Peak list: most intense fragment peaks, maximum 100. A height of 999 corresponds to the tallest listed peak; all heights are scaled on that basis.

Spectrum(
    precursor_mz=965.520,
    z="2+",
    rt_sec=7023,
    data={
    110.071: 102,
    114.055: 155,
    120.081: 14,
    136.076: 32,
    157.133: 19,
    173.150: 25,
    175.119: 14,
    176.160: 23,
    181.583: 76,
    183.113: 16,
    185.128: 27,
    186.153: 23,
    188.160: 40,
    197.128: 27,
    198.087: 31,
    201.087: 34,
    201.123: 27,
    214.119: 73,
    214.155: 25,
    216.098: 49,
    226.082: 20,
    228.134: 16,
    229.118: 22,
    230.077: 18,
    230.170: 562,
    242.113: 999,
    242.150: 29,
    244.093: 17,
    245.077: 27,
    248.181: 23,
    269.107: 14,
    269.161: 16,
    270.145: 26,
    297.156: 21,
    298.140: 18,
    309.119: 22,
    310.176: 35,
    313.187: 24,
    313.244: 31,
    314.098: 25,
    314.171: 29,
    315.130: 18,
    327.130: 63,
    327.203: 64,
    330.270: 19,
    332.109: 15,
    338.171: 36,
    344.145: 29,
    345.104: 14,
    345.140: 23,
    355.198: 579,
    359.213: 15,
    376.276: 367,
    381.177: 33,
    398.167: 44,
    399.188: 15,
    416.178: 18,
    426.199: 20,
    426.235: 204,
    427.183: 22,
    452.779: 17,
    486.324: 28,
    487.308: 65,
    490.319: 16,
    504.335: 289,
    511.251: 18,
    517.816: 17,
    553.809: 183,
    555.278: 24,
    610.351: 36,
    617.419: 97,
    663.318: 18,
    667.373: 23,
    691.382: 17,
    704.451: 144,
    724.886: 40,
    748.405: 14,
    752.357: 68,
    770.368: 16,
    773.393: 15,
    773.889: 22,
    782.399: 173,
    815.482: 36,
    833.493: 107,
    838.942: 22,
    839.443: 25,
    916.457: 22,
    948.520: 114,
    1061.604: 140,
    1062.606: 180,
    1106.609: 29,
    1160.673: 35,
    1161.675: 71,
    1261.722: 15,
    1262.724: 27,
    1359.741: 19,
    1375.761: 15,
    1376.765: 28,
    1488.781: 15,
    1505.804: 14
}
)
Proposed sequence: (+42.01)-AQLAENTVLDESIQK(+229.16) [very high, 99%]
Modified residues: acetylation on the N-terminus and a TMT 6/10/11-plex tag on K15; Formula: C80[13C]4H141N20[15N]O30; Backbone bonds with an ion: 14 of 14; Protein match: Peroxiredoxin (PF3D7_1027300, Q8IJD0); Residues: 2-16; Measured neutral mass: 1929.025 Da; Residues whose order the peaks leave open: none
Interpreted peaks: 114.055 -> b1+, 157.133 -> internal-LA-CO, 183.113 -> internal-TV-H2O, 185.128 -> internal-LA, 198.087 -> internal-NT-H2O, 201.087 -> internal-AE, 201.123 -> internal-TV, 214.119 -> a2+, 214.155 -> internal-QL-CO, 216.098 -> internal-NT, 226.082 -> internal-EN-H2O, 229.118 -> internal-LD, 230.170 -> tag ion, 242.113 -> b2+, 242.150 -> internal-QL, 244.093 -> internal-EN, 245.077 -> internal-DE, 313.187 -> internal-QLA, 314.098 -> internal-DES-H2O, 314.171 -> internal-LAE, 315.130 -> internal-AEN, 327.130 -> internal-ENT-H2O, 327.203 -> a3+, 332.109 -> internal-DES, 338.171 -> b3-NH3+, 345.140 -> internal-ENT, 355.198 -> b3+, 376.276 -> y1+, 416.178 -> internal-AENT, 426.235 -> b4+, 486.324 -> y2-H2O+, 487.308 -> y2-NH3+, 504.335 -> y2+, 555.278 -> b5+, 617.419 -> y3+, 704.451 -> y4+, 752.357 -> b7-H2O+, 770.368 -> b7+, 815.482 -> y5-H2O+, 833.493 -> y5+, 948.520 -> y6+, 1061.604 -> y7+, 1062.606 -> y7+ isotope, 1160.673 -> y8+, 1261.722 -> y9+, 1375.761 -> y10+

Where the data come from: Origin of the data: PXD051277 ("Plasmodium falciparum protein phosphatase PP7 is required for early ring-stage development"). Species of origin: Plasmodium falciparum 3D7. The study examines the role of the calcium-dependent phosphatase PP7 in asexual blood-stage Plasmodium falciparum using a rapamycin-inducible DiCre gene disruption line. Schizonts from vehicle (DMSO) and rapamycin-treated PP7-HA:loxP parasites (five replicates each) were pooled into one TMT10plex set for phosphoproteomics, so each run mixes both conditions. Conditions of this sample: strain: 3D7 DiCre PP7-HA:loxP; material: schizonts (saponin-lysed parasite pellet); medium: RPMI 1640 with Albumax II in human erythrocytes; extract: SMOAC phosphopeptide enrichment, basic reversed-phase fractionation; tmt channels: vehicle (DMSO) vs rapamycin-induced PP7 disruption, 5 each; fraction: fraction 4. The peptides come from proteins digested with trypsin. The spectra come from Orbitrap Eclipse, and fragmentation was by HCD.